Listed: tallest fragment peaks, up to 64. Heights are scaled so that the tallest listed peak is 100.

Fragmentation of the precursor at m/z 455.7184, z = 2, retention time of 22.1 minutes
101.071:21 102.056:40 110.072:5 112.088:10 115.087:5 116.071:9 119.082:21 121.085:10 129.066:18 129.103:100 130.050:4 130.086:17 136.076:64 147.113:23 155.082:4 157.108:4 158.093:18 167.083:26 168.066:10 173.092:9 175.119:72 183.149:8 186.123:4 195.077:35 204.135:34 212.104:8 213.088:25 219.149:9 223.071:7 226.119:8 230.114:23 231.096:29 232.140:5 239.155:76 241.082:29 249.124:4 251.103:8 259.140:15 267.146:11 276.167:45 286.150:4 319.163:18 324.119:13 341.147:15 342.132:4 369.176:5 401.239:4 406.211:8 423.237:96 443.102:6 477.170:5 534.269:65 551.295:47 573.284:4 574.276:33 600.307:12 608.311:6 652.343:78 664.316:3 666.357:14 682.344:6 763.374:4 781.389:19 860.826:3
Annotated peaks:
101.071 → immonium Q
102.056 → a1
112.088 → immonium R-NH3
157.108 → y1-H2O
158.093 → y1-NH3
175.119 → y1
212.104 → TQ-H2O internal
230.114 → TQ internal
231.096 → a2
241.082 → b2-H2O
249.124 → FT internal
259.140 → y2-NH3
267.146 → y4-H2O(2+)
276.167 → y2
342.132 → b3-H2O
406.211 → y3-NH3
423.237 → y3
534.269 → y4-NH3
551.295 → y4
652.343 → y5
763.374 → y6-H2O
781.389 → y6
Possible sequences:
  EETQFTR	99%
Modified residues: none
Formula: C38H59N11O15
Monoisotopic mass: 909.4192 Da
Error: +3.3 ppm
Protein: Chaperone protein ClpB (clpB, A0AA87TF51)
Residues: 485-491
Neutral mass: 909.422 Da
Residues the ladder does not order: none

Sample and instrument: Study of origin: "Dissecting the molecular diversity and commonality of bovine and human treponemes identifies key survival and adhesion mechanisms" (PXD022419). Experimental condition: organism: Treponema sp. T19; material: cell pellet. Proteolysis was carried out with trypsin. Run on Q Exactive.